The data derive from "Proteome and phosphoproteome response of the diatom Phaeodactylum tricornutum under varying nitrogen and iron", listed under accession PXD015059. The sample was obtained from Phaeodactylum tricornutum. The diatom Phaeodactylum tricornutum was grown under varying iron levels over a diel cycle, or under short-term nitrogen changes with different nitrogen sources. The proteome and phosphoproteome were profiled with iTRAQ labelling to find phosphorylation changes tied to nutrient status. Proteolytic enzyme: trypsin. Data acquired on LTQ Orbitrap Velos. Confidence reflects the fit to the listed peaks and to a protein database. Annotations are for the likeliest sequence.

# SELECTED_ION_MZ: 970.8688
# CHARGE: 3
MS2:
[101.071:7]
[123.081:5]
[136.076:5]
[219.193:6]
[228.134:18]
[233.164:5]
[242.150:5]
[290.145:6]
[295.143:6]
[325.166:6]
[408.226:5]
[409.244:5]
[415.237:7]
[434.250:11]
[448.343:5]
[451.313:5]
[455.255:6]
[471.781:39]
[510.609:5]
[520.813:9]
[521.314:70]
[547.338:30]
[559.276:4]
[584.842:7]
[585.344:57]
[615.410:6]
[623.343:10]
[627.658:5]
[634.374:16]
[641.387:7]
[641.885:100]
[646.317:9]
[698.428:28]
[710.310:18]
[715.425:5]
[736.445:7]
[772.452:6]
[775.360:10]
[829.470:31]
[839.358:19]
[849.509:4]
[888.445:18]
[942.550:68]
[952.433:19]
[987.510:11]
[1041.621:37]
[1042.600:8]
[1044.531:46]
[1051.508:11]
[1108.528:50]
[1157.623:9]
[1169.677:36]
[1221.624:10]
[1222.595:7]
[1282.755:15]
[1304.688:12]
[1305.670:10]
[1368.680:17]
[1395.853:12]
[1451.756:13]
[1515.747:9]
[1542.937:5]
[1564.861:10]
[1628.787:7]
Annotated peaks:
101.071	Q immonium
228.134	int(GGL)
290.145	y2
408.226	int(LFF)
434.250	b1
521.314	int(LLFF)
547.338	b2
646.317	y6-CH4SO
710.310	y6
715.425	b4
772.452	b5
775.360	y7-CH4SO
829.470	b6
839.358	y7
888.445	y8-CH4SO
942.550	b7
952.433	y8
987.510	y9-CH4SO
1041.621	b8
1044.531	y10-CH4SO
1051.508	y9
1108.528	y10
1169.677	b9
1221.624	y11
1282.755	b10
1304.688	y12-CH4SO
1368.680	y12
1395.853	b11
1451.756	y13-CH4SO
1515.747	y13
1542.937	b12
Leading candidate: [iTRAQ8plex]-EIPAGGLVQLLFFIGVLESSVM[Oxidation]RD, very strong
Chemical formula: C126[13C]7H216N31[15N]O38S
Error: -1.2 ppm
Explained intensity: 60%
Bond coverage: 18 of 23
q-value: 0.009
Measured neutral mass: 2909.585 Da
Residues the ladder does not order: P3-A4, S19-M22, R23-D24